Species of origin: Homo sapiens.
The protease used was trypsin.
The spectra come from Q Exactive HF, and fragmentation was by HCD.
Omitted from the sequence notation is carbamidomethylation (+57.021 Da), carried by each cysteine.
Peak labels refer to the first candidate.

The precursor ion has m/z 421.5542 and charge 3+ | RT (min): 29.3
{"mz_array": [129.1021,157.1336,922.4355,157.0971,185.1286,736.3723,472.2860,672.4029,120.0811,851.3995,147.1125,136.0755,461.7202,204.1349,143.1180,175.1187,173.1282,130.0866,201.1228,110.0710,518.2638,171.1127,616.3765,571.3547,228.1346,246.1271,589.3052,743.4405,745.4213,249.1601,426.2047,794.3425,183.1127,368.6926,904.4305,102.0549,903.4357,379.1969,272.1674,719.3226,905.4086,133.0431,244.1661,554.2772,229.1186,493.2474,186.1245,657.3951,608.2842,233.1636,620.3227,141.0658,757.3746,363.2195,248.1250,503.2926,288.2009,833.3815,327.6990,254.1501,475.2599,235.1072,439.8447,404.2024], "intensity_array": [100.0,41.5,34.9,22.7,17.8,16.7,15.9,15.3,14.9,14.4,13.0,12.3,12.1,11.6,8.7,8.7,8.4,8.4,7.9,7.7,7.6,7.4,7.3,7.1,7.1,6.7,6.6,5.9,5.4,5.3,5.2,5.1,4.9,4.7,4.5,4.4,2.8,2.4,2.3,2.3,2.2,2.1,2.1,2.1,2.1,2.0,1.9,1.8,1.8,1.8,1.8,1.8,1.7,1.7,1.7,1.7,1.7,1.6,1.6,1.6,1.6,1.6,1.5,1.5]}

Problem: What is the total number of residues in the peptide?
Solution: Peptide length = 12 residues.

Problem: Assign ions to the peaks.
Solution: 120.0811: immonium F, 129.1021: a2, 130.0866: y1-17, 143.1180: VA-28 internal, 147.1125: y1, 157.0971: b2, 157.1336: AL-28 internal, 171.1127: VA internal, 185.1286: AL internal, 186.1245: y2-18, 204.1349: y2, 228.1346: b3, 368.6926: y6^2, 426.2047: y7^2, 461.7202: y8^2, 475.2599: y4, 518.2638: y9^2, 589.3052: y5, 736.3723: y6, 833.3815: y7-18, 851.3995: y7, 904.4305: y8-18, 905.4086: y8-17, 922.4355: y8

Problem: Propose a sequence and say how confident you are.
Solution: GVALADFNRDGK - 99%

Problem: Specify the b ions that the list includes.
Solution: b2 and b3.

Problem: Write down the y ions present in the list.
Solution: y1, y2, y4, y5, y6, y7, y8 and y9.